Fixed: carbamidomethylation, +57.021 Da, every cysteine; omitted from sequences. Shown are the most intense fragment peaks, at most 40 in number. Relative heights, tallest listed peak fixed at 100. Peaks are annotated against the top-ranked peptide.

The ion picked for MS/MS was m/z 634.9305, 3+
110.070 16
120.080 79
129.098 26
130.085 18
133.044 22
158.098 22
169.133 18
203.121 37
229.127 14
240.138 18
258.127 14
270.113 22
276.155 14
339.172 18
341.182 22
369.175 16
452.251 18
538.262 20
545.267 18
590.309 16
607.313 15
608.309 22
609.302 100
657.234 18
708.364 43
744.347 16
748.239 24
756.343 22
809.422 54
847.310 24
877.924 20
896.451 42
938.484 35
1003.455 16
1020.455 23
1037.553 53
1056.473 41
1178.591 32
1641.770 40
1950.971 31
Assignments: y4 538.262, y5 +A 609.302, y6 +V 708.364, y7 +T 809.422, y8 +S 896.451, y9 +C 1056.473, b7 748.239, b8 +V 847.310, a1 133.044, immonium F 120.080
Suggested sequence: CPGGDTCVCSTVAEFSR 0.90
Molecular formula: C75H119N23O29S3; Precursor mass error: -0.5 ppm; Matched intensity: 40%; Backbone bonds with an ion: 7 of 16; From protein: Mucin-2 (MUC2, Q02817); Observed mass: 1901.770 Da

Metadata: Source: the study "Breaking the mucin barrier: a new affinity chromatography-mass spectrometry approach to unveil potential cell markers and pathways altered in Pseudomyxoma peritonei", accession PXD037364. The study covers Homo sapiens and Trypanosoma cruzi cruzi. Protease for the digest: trypsin. Instrument: TripleTOF 6600.